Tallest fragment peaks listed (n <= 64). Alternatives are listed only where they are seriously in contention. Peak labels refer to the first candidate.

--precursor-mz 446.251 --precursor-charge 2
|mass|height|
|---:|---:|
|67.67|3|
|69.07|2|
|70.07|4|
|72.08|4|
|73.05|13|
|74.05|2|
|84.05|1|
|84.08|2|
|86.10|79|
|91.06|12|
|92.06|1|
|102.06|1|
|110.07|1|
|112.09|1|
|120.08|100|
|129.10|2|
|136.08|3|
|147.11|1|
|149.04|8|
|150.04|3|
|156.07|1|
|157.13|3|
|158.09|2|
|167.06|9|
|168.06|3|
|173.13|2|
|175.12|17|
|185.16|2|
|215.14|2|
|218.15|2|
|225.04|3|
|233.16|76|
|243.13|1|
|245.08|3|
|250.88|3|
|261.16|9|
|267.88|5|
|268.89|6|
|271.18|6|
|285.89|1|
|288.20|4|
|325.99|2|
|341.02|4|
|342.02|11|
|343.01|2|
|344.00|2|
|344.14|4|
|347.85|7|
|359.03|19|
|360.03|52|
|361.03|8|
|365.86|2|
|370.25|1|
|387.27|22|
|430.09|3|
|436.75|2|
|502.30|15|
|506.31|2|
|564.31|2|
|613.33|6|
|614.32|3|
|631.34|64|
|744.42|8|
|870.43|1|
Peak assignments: 175.12 -> y1 | 288.20 -> y2 | 387.27 -> y3 | 502.30 -> y4 | 631.34 -> y5 | 744.42 -> y6 | 261.16 -> b2 | 158.09 -> y1-NH3 | 271.18 -> y2-NH3 | 370.25 -> y3-NH3 | 613.33 -> y5-H2O | 233.16 -> a2 | 215.14 -> internal IE-CO | 243.13 -> internal IE | 245.08 -> internal ED | 344.14 -> internal EDV | 72.08 -> Imm-V | 84.05 -> Imm-E-H2O | 86.10 -> Imm-L/I | 102.06 -> Imm-E | 112.09 -> Imm-R-NH3 | 120.08 -> Imm-F
Sequences that fit:
#1 FIEDVLR, 0.99
Calculated monoisotopic mass: 890.4862 Da
Share of listed intensity explained: 66%
Bond coverage: 6 of 6
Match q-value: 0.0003
Protein: Myosin light chain 1 (MLC1, P53141)
Stretches of unproven order: none

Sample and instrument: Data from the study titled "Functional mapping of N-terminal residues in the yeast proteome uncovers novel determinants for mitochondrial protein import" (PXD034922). The sample was obtained from Saccharomyces cerevisiae. Conditions of this sample: strain: BY4741; material: cells; genotype: ARD1-protein A tagged; treatment: bait Ard1p (NatA); extract: IgG affinity purification of translating ribosomes (sel-TRAP). Digestion enzyme: trypsin. Recorded with HCD fragmentation (instrument: Q Exactive).